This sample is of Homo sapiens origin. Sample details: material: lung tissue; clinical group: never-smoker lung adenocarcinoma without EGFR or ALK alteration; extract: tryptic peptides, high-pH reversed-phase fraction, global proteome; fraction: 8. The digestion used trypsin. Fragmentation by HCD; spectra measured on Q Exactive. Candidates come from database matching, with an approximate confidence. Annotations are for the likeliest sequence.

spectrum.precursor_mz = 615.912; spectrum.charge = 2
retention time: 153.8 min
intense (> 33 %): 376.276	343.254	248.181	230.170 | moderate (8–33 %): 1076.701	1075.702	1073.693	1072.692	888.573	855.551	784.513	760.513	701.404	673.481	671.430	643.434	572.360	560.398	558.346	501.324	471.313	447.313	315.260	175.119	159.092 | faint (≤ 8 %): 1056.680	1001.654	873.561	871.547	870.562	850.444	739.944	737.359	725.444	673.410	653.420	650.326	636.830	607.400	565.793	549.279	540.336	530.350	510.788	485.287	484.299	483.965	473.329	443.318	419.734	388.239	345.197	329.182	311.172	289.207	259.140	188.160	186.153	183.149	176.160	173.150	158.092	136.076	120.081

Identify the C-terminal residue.
Lysine, i.e. K.

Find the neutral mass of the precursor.
The expression (m/z − 1.00728) × 2 evaluates to 1229.809 Da.

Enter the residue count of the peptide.
A total of 7 residues.

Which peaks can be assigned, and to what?
230.170	intact tag
311.172	QSL-H2O internal
315.260	a1
329.182	QSL internal
343.254	b1
376.276	y1
443.318	a2
447.313	y2
471.313	b2
530.350	a3
540.336	b3-H2O
558.346	b3
560.398	y3
607.400	prec-NH3(2+)
643.434	a4
653.420	b4-H2O
671.430	b4
673.481	y4
760.513	y5
784.513	b5
855.551	b6
870.562	y6-H2O
871.547	y6-NH3
888.573	y6

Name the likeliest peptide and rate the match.
(tmt)-LQSLLAK(tmt) - 99%

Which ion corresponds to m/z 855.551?
For m/z 855.551, the assignment is b6: the first 6 residues (LQSLLA), charge 1+.

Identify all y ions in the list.
y1, y2, y3, y4, y5 and y6.

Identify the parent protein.
Cytoplasmic dynein 1 light intermediate chain 1 (DYNC1LI1, Q9Y6G9), residues 379 to 385.

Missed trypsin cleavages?
Missed sites: 0.